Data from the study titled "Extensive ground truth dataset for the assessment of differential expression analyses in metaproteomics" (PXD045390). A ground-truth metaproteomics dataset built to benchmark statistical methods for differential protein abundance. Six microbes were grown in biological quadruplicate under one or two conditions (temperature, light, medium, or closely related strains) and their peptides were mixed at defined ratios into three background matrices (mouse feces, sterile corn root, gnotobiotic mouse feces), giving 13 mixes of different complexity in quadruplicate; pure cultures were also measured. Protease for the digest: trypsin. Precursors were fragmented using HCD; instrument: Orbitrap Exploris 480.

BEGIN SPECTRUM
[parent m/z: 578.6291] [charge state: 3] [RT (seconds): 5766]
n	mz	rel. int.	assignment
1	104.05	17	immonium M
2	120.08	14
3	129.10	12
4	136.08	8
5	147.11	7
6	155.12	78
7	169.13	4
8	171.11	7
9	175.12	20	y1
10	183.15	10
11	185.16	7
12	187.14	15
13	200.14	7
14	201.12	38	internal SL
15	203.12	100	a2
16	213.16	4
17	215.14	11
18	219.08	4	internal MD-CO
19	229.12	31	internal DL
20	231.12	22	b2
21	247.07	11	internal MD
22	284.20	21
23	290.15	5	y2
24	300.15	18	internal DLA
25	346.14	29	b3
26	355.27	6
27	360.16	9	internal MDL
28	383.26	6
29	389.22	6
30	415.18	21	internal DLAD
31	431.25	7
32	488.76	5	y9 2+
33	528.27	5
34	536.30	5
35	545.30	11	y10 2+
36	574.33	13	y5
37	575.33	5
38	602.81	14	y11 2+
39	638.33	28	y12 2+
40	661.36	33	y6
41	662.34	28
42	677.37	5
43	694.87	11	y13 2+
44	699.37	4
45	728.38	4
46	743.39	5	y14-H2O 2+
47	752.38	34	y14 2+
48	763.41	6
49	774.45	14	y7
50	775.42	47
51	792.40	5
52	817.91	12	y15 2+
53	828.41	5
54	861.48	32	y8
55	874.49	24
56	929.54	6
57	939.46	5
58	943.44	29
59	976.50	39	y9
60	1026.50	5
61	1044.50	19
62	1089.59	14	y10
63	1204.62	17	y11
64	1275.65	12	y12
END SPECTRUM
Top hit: VMDLADLDSLSGKVDR - 99%
Elemental formula: C72H124N20O27S
Explained intensity: 58%
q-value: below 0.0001
Precursor neutral mass: 1732.865 Da
Order not shown by the fragments: G12-V14
Looks chimeric with: LGLVLSEIGEK, charge 2, m/z 579.34; its peaks: y1 147.11, b2 171.11, b3 284.20, b4 383.26, y7 775.42, y8 874.49